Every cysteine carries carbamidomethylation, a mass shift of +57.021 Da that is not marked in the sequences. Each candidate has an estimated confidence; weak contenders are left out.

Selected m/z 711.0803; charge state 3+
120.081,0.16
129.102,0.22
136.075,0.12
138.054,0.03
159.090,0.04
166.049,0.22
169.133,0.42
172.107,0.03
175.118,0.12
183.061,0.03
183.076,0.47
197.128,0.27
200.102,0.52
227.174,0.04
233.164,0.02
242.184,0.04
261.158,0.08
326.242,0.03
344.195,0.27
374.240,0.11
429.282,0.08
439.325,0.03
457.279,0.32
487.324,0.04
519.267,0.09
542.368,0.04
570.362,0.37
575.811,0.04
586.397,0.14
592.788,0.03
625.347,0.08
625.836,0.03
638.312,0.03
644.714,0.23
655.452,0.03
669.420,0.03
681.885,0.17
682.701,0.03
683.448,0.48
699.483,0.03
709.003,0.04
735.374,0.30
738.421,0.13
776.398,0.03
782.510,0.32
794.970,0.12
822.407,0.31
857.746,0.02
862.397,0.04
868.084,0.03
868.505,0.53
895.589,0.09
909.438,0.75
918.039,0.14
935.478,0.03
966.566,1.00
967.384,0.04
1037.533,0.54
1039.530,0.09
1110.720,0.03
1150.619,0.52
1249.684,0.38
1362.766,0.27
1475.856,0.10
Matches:
1. AQPVFLLLVIKSSPSNYVR | 99%
Chemical formula: C100H163N25O26
Monoisotopic mass: 2130.2201 Da
Precursor mass error: -0.5 ppm
Share of listed intensity explained: 83%
Matched peaks:
y1 175.118
y6 735.374
y7 822.407
y8 909.438
y9 1037.533
y9^2 519.267
y10 1150.619
y10^2 575.811
y11 1249.684
y11^2 625.347
y12 1362.766
y12^2 681.885
y13 1475.856
y14^2 794.970
y15^2 868.505
y16^2 918.039
y17^2 966.566
y17^3 644.714
b2 200.102
b2-17 183.076
a2 172.107
internal PV-28 169.133
internal PV 197.128
internal LL 227.174
internal FL-28 233.164
internal IK 242.184
internal FL 261.158
internal LLV 326.242
internal PVF 344.195
internal FLL 374.240
internal LLLV 439.325
internal PVFL 457.279
internal FLLL 487.324
internal PVFLL 570.362
internal PVFLLL 683.448
imm F 120.081
imm Y 136.075

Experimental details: Taxonomy: Homo sapiens. Frag. method: HCD.